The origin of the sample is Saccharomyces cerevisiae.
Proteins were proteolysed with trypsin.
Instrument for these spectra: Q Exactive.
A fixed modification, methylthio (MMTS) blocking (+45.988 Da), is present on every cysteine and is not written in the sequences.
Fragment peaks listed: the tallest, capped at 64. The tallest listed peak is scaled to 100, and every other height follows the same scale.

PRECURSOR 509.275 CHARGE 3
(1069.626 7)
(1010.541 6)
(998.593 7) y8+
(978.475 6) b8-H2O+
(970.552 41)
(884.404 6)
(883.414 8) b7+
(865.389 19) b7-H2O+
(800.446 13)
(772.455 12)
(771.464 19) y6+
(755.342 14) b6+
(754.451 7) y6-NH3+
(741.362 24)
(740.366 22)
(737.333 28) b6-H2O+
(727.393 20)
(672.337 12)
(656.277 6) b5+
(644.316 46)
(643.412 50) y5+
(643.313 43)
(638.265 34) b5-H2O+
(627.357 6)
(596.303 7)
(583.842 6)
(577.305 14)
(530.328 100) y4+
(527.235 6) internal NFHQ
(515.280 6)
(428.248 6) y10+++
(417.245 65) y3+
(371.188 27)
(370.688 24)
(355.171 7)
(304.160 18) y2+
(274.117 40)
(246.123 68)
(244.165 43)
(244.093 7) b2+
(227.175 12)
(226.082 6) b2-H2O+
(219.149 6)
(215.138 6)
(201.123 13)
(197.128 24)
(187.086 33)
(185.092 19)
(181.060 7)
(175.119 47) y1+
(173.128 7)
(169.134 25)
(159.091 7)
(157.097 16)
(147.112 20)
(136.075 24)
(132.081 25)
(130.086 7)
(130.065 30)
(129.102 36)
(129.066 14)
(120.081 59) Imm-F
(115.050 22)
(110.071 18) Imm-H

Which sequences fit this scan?
ENFHQVQILLER (confidence 0.99)